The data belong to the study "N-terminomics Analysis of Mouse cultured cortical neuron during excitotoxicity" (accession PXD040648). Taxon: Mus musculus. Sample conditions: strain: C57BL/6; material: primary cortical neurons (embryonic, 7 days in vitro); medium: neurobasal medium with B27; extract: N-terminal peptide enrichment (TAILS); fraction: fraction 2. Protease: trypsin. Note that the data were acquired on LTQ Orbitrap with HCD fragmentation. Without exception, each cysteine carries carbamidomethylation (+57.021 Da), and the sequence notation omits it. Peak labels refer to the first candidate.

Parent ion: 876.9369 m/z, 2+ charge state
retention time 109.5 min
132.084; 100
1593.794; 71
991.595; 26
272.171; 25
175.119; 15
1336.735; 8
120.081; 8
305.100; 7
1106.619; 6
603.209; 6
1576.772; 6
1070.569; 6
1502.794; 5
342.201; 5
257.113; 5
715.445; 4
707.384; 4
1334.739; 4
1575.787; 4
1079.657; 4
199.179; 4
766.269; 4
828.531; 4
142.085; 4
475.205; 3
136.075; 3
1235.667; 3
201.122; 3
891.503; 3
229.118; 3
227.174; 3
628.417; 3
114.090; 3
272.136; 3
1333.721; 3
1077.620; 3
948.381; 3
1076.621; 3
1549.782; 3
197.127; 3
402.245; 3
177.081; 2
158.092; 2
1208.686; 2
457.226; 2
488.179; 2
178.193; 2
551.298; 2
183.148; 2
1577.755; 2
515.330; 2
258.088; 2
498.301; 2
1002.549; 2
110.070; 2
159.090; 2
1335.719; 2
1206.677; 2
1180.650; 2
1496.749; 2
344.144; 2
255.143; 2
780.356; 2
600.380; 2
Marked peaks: 132.084 is a1, 136.075 is Y immonium, 158.092 is y1-NH3, 175.119 is y1, 199.179 is int. LI-CO, 201.122 is int. LS, 227.174 is int. LI, 272.136 is y2-NH3, 402.245 is y3, 488.179 is int. PCTE, 498.301 is y4-NH3, 515.330 is y4, 603.209 is int. PCTED, 628.417 is y5, 715.445 is y6, 766.269 is int. PCTEDY, 828.531 is y7, 991.595 is y8, 1106.619 is y9, 1235.667 is y10, 1496.749 is y12, 1575.787 is y13-H2O, 1576.772 is y13-NH3, 1593.794 is y13
Potential peptides:
1. [+28.0313]-MPCTEDYLSLILNR (0.90)
Molecular formula: C76H125N19O24S2
Precursor error: +0.4 ppm
Backbone bonds with an ion: 11 of 13
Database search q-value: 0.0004
From protein: Albumin (ALB, P02769)
Residues: 469-482
Organism: Bos taurus
Measured neutral mass: 1751.859 Da
Residues whose order the peaks leave open: C3-T4, L12-N13